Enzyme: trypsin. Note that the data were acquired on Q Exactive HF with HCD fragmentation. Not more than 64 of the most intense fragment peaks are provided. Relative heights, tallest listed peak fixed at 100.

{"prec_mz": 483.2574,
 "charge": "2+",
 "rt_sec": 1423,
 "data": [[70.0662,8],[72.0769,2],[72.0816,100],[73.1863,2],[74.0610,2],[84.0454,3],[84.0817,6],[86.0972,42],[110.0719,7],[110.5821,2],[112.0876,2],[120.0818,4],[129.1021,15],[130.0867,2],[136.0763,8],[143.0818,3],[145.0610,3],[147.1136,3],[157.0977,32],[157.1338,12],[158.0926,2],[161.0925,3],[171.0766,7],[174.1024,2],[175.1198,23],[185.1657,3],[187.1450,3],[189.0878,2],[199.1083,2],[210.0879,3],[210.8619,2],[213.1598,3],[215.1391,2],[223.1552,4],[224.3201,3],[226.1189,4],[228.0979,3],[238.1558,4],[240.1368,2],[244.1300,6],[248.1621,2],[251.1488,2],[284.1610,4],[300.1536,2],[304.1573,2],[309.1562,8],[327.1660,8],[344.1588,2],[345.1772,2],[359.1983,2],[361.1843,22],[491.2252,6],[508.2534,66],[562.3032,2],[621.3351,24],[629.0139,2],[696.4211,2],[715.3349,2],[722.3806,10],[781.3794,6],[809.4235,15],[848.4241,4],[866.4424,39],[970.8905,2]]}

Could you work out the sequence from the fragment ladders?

For the precursor at m/z 483.2574 in charge state 2+, the neutral mass is 964.500 Da.

y ladder, starting at 19.018 for water plus a proton, read from the C-terminus:
y1 175.1198: +156.1020 = R
y2 304.1573: +129.0375 = E
y3 361.1843: +57.0270 = G
y4 508.2534: +147.0691 = F
y5 621.3351: +113.0817 = L/I
y6 722.3806: +101.0455 = T
y7 809.4235: +87.0429 = S
y8 866.4424: +57.0189 = G
Gap between the last y ion and the whole peptide (MH+): 99.07 = V

b series, N-terminal end first, starting from the mass of a proton (1.007):
b? 157.0977: +156.0904 = perhaps R, or G + V (order unknown)
b? 244.1300: +87.0323 = S
b? 345.1772: +101.0472 = T

Matched to VGSTIFGER, 964.498 Da calc. Caveat: nothing in these steps tells L from I.

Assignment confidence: near certain, 99%
Identified fragments:
y1 175.1198
y2 304.1573
y3 361.1843
y4 508.2534
y5 621.3351
y6 722.3806
y7 809.4235
y8 866.4424
b2 157.0977
b3 244.1300
b4 345.1772
y1-NH3 158.0926
y3-NH3 344.1588
y4-NH3 491.2252
y8-H2O 848.4241
b3-H2O 226.1189
b4-H2O 327.1660
a2 129.1021
internal GS 145.0610
internal ST-CO 161.0925
internal ST-H2O 171.0766
internal TI-CO 187.1450
internal ST 189.0878
internal TI 215.1391
imm. V 72.0816
imm. T 74.0610
imm. E-H2O 84.0454
imm. L/I 86.0972
imm. R-NH3 112.0876
imm. F 120.0818